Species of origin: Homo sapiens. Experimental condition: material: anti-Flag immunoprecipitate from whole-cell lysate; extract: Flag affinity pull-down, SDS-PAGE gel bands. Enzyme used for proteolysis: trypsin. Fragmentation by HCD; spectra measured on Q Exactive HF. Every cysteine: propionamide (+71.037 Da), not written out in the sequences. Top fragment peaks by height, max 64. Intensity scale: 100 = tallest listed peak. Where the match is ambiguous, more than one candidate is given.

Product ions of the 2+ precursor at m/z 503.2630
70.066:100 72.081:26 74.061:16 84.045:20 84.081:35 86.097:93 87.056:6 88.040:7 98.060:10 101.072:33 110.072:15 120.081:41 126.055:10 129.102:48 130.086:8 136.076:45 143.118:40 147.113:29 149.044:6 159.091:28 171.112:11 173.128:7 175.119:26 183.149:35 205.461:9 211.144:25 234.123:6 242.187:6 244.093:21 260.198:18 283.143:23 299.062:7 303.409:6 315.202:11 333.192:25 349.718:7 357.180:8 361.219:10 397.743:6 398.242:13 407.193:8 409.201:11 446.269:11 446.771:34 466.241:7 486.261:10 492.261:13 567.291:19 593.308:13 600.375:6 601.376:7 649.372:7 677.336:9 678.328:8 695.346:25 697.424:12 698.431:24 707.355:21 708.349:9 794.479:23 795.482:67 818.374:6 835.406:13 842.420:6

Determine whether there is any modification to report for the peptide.
None.

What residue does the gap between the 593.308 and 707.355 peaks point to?
The distance between the peaks is 114.047, which fits the residue mass of asparagine (N), 114.043.

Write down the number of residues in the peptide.
It contains 9 residues.

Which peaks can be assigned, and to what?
{"175.12": "y1 +R", "361.22": "y3 +SV", "492.26": "y4 +M", "593.31": "y5 +T", "707.36": "y6 +N", "835.41": "y7 +Q", "171.11": "b2 +GL", "818.37": "y7-NH3", "409.20": "y7-H2O^2", "466.24": "y8-NH3^2", "143.12": "a2", "72.08": "immonium V", "74.06": "immonium T", "84.05": "immonium Q-NH3", "86.10": "immonium L/I", "87.06": "immonium N", "101.07": "immonium Q"}

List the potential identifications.
#1 GLQNTMSVR (prob. 99%)

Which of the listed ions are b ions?
b2.

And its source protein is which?
WD repeat-containing protein 36 (WDR36, Q8NI36), residues 376 to 384.

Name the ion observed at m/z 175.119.
Peak m/z 175.119 -> y1: the last residue (R), charge 1+.

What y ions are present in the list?
y1, y3, y4, y5, y6 and y7.